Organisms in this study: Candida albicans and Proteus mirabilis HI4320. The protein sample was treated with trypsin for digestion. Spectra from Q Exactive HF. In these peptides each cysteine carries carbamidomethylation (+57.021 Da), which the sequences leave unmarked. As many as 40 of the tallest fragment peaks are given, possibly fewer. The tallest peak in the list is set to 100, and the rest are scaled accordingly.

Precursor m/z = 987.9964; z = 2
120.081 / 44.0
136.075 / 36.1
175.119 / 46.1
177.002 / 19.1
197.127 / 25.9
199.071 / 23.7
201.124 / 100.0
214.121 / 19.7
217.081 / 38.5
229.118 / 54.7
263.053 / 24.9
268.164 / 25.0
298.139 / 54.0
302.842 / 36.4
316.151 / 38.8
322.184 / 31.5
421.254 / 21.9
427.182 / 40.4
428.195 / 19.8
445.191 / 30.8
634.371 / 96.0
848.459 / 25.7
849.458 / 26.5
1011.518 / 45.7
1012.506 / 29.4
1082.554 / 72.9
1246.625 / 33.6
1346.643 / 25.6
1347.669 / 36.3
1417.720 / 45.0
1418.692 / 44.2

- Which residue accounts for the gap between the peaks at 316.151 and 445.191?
  Gap 129.040: glutamate (E), residue mass 129.043.

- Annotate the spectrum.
  a2 201.124 | y5 634.371 | y9 1082.554 | b2 229.118 | b3-H2O 298.139 | y1 175.119 | y8 1011.518 | y12 1417.720 | imm F 120.081 | b4-H2O 427.182 | b3 316.151 | SE internal 217.081 | imm Y 136.075 | y2 322.184 | b4 445.191 | y7 13C 849.458 | y7 848.459 | SE-H2O internal 199.071 | y3 421.254

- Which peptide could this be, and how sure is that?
  DLSEIATYAYVDNVVFR
How sure: firm

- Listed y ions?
  y1, y2, y3, y5, y7, y8, y9 and y12.

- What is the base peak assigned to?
  At m/z 201.124 the ion is a2, which denotes the first 2 residues (DL), charge 1+, minus CO.

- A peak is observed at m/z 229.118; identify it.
  The identity of the m/z 229.118 peak is b2: the first 2 residues (DL), charge 1+.